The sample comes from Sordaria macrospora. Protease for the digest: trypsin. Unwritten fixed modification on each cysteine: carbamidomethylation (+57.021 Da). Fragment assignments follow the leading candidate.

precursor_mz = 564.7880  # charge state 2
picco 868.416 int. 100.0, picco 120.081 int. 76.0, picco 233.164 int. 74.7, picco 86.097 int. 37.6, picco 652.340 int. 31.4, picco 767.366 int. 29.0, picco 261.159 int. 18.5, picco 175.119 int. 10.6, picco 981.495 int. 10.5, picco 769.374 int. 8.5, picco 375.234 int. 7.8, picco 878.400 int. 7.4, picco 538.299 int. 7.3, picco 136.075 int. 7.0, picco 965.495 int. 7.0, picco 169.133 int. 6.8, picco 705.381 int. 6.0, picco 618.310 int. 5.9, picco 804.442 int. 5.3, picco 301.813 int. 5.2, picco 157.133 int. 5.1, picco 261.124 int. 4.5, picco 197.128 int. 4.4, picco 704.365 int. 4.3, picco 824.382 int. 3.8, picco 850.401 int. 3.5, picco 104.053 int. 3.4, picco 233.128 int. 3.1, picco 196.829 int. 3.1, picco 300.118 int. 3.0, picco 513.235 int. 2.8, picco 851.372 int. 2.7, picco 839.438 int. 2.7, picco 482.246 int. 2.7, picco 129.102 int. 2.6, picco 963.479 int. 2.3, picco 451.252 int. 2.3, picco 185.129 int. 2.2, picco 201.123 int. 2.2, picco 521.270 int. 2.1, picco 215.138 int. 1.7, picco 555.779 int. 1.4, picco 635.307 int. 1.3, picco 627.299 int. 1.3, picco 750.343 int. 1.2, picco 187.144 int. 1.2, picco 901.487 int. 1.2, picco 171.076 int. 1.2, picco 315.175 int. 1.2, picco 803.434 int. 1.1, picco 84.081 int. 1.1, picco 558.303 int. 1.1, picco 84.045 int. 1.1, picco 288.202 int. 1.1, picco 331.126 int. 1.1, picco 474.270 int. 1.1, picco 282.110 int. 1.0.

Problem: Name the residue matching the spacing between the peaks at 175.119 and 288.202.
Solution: Subtraction gives 113.083, which matches the residue mass of leucine or isoleucine (L/I) (113.084).

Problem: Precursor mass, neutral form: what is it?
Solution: With 1.00728 as the proton mass, (m/z − 1.00728) × 2 = 1127.561 Da.

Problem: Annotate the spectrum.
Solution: 175.119: y(1); 288.202: y(2); 375.234: y(3); 538.299: y(4); 652.340: y(5); 767.366: y(6); 868.416: y(7); 981.495: y(8); 261.159: b(2); 521.270: y(4)-NH3; 750.343: y(6)-NH3; 850.401: y(7)-H2O; 963.479: y(8)-H2O; 482.246: y(8)-H2O^2+; 233.164: a(2); 555.779: precursor-H2O^2+; 187.144: internal LT-CO; 197.128: internal LT-H2O; 201.123: internal SI; 215.138: internal LT; 331.126: internal TDN; 86.097: imm L/I; 120.081: imm F; 136.075: imm Y

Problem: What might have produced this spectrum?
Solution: FLTDNYSIR
Reliability: firm, 99%

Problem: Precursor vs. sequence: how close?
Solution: Referenced to the computed m/z of 564.7878, the error is +0.3 ppm.

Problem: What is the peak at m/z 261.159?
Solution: At m/z 261.159: b(2), corresponding to the first 2 residues (FL), charge 1+.

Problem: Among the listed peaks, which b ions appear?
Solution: b2.